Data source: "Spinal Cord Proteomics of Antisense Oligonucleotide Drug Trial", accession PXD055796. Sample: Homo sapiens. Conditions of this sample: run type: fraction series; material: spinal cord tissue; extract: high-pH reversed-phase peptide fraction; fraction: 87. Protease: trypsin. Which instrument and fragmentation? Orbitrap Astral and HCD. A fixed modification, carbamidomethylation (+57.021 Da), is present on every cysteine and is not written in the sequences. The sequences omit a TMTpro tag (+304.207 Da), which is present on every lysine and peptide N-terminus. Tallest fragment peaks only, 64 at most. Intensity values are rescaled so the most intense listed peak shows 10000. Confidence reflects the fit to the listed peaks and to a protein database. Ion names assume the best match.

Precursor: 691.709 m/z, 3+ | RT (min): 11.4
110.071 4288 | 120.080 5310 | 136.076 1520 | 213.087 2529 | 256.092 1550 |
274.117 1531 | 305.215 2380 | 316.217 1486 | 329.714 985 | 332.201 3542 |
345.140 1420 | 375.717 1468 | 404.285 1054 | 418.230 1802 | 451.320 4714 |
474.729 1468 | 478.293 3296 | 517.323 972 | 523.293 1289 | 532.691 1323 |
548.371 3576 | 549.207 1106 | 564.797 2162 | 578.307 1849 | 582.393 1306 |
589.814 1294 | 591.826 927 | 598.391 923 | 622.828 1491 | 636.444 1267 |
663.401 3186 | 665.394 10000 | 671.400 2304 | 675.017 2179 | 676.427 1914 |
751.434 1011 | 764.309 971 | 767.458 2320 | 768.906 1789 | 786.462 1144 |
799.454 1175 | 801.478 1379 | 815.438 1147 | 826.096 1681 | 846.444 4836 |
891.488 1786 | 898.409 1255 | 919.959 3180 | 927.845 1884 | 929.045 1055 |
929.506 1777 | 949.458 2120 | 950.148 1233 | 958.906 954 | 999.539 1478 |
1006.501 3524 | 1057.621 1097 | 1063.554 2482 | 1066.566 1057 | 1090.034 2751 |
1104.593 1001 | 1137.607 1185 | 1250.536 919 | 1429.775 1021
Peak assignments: 120.080: imm. F, 305.215: cleaved tag, 332.201: y3^2+, 375.717: y4^2+, 404.285: b1, 451.320: y1, 591.826: y8^2+, 663.401: y3, 665.394: b3, 891.488: b5, 1006.501: b6, 1063.554: b7
Ranking:
#1 VNFPEN[+0.9840]GFLSPDK | high, 99%
PTMs: deamidation on N6
Elemental formula: C83[13C]14H147N17[15N]4O28
Calculated monoisotopic mass: 2072.1076 Da
Matched intensity: 31%
Bond coverage: 8 of 12
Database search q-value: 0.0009